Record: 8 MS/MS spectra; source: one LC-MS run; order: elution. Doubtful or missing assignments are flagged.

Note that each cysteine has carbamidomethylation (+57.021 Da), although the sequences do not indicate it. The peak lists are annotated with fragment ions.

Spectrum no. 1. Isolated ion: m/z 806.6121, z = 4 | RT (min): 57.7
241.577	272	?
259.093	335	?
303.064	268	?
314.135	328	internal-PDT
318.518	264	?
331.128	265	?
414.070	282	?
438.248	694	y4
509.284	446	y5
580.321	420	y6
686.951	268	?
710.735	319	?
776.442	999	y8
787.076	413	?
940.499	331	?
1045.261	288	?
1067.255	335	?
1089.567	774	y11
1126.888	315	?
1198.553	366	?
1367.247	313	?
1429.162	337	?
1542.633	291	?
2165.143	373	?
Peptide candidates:
  AEVTEEIEDSKEEEEEEEPDTPVAAPGHK (confidence 60%)

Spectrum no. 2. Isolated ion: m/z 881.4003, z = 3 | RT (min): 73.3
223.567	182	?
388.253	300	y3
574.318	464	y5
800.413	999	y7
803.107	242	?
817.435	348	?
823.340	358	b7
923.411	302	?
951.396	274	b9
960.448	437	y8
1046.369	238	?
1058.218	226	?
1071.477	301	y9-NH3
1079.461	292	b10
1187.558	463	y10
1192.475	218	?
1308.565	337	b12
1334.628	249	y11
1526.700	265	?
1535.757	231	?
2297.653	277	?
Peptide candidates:
  ARDYDAMGAQTQFVQCPEGELQK (confidence 90%)

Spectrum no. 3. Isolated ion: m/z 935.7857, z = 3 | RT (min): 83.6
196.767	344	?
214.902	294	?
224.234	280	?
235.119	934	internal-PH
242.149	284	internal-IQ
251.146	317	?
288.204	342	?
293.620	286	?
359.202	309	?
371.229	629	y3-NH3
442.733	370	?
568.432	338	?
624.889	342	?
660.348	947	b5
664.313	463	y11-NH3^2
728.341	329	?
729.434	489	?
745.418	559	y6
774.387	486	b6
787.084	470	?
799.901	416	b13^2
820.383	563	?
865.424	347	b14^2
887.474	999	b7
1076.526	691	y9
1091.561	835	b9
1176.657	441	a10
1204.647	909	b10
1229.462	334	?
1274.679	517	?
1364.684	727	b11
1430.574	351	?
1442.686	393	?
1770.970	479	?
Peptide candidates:
  RFIQDNIFGICPHMTDDNKDQLK (confidence 90%)

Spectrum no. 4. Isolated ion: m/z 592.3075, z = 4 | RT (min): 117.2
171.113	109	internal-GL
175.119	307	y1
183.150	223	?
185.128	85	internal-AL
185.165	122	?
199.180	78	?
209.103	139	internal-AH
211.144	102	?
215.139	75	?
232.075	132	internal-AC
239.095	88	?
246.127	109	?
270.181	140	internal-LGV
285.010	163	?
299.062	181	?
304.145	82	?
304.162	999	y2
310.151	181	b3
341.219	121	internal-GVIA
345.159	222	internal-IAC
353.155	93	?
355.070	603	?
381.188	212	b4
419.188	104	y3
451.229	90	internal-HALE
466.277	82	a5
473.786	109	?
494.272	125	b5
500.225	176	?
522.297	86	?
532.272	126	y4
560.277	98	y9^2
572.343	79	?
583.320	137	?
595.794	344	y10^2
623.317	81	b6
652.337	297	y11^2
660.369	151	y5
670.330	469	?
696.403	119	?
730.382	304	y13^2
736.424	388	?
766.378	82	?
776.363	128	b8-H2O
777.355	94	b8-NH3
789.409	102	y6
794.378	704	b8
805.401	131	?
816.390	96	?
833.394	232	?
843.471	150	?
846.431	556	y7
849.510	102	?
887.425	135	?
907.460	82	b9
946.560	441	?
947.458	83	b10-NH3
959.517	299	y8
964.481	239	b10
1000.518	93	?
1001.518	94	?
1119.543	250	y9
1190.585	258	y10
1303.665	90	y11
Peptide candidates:
  TAHALENGLGVIACIGEKLDER (confidence 99%)

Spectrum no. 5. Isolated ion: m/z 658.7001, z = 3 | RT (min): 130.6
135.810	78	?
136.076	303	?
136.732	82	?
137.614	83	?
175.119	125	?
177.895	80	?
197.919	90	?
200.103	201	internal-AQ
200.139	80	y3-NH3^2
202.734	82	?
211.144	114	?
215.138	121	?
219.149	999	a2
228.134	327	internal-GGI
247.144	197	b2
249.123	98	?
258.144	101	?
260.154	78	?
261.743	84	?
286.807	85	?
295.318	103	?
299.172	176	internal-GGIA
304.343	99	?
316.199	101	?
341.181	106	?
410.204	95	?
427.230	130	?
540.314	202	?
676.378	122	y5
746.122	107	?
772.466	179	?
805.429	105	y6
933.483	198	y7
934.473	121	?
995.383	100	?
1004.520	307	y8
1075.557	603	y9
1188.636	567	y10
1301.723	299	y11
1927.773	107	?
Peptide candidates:
  FVGGIAQIIAAQEEMLRK (confidence 90%)

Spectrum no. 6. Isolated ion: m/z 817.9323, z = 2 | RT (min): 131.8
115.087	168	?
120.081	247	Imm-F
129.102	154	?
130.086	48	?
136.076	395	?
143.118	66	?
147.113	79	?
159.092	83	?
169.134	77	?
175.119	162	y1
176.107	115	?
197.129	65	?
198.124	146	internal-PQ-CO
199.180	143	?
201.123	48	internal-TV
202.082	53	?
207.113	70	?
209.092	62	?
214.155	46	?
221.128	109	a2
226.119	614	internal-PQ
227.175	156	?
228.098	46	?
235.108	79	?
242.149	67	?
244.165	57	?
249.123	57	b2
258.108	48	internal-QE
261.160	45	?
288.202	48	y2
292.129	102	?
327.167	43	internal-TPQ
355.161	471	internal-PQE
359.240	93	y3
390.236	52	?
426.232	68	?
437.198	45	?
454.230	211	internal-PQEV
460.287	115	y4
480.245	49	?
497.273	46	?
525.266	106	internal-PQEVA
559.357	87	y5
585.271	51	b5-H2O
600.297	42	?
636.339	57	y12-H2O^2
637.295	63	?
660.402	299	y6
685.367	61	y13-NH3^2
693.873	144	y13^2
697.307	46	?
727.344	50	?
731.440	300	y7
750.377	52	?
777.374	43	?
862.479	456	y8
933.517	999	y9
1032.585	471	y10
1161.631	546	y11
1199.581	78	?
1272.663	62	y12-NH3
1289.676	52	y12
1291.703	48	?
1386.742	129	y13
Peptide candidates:
  FTPQEVAMATVTALR (confidence 99%)

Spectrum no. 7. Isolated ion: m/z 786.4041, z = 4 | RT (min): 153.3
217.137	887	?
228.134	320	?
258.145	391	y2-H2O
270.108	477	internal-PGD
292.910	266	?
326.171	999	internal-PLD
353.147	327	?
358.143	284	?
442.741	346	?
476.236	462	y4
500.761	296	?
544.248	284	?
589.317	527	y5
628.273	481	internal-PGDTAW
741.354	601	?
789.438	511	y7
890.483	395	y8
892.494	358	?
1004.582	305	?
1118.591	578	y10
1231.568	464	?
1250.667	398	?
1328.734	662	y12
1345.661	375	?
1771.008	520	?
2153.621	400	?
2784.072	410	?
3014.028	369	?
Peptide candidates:
  TIPGDTAWLLYDTYGFPLDLTSLIAEEK (confidence 60%)

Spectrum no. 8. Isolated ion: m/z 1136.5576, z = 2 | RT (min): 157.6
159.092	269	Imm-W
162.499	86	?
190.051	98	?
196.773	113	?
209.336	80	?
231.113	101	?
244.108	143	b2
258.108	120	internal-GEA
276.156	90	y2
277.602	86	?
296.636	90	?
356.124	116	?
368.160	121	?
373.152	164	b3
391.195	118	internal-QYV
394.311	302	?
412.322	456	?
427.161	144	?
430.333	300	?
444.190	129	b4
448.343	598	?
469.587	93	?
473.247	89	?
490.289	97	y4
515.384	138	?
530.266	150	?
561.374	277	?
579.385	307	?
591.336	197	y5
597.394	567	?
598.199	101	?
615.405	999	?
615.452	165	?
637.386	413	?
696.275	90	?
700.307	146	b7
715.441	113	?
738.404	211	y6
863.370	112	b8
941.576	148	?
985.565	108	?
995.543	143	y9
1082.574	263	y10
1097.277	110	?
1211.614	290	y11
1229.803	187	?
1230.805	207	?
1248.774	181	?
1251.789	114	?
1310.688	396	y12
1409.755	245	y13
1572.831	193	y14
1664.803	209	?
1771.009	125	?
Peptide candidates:
  WGEAGAQYVVESTGVFTTIEK (confidence 99%)

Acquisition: The specimen is from Dicentrarchus labrax. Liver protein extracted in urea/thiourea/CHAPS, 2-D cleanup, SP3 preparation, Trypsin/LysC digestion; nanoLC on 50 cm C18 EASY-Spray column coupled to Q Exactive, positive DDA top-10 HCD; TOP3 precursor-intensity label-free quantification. Recorded for this sample: material: liver; time: 85 days of feeding. The proteins were cleaved with trypsin. Which instrument? Q Exactive.